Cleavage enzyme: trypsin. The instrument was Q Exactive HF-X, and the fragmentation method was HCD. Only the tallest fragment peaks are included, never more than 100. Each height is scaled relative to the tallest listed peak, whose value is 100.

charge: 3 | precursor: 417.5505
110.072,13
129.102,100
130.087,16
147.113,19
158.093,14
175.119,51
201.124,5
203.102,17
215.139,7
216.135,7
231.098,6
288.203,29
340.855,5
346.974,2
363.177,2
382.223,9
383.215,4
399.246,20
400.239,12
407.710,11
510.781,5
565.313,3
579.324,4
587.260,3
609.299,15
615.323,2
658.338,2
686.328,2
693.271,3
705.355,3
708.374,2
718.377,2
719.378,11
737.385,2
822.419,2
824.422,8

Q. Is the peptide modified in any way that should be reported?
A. Modifications to report: none.

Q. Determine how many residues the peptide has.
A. 11 amino acid residues.

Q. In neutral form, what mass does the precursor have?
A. Evaluating 3 × (m/z − 1.00728) gives 1249.630 Da.

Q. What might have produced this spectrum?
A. TEPVSKPSSYR
Confidence in the match: 0.99

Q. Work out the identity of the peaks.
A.
| m/z | ion |
|---|---|
| 158.09 | y1-NH3+ |
| 175.12 | y1+ |
| 203.10 | a2+ |
| 231.10 | b2+ |
| 340.86 | y9+++ |
| 510.78 | y9++ |
| 609.30 | y5+ |
| 719.38 | y6-H2O+ |
| 737.39 | y6+ |
| 824.42 | y7+ |